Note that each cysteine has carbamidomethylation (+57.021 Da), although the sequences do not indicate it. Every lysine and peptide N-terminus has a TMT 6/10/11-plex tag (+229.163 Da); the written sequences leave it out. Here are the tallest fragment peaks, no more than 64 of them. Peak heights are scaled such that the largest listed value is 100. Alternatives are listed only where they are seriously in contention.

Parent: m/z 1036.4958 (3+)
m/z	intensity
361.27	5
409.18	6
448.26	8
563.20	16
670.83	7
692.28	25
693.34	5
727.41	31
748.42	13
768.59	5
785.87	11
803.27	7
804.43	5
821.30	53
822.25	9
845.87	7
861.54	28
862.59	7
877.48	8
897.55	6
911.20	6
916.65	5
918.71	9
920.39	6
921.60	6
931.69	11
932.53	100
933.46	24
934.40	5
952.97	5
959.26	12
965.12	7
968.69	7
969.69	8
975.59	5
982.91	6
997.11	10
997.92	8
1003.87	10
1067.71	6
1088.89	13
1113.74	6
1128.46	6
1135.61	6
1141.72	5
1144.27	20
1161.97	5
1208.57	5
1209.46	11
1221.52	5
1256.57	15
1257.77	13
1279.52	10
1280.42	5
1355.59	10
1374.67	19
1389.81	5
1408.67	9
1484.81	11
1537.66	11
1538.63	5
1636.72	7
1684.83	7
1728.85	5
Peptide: VSGGAFLAPVETLVEEDEDVEEDSGER (99%)
PTMs: only the fixed ones
Matched peaks: b8 = 932.53, y7 = 821.30, b13-H2O++ = 727.41, b7 = 861.54, y6 = 692.28, b8 13C = 933.46, b20++ = 1144.27, y5 = 563.20, y19++ = 1088.89, b6 = 748.42, y13 = 1537.66, b14++ = 785.87, y11 = 1279.52, y7 13C = 822.25, y12 = 1408.67, y4 = 448.26, y14 = 1636.72, y7-H2O = 803.27, b7 13C = 862.59, y8 = 920.39, y11 13C = 1280.42, y13 13C = 1538.63, b21++ = 1208.57, y6 13C = 693.34, y3 = 361.27

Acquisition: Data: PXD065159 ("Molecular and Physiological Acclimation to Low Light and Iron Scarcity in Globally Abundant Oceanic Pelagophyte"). Sample species: Pelagomonas calceolata. The study examines how the marine pelagophyte Pelagomonas calceolata acclimates to combined iron and light limitation. Cultures grown at high or low light and iron replete, deplete, or iron-resupplied were sampled at day and night for TMT-labelled proteomics, pooled into five TMT 10-plex sets with internal reference channels and fractionated by high-pH chromatography. Experimental condition: strain: CCMP1756; material: cells; medium: Aquil synthetic seawater; mixed conditions: iron replete, deplete and resupply at high and low light, day and night, plus pooled reference; fraction: 3. Digestion enzyme: trypsin. Acquisition details: instrument LTQ Orbitrap Velos, fragmentation CID. The fragment scans are low resolution (about ±0.5 m/z).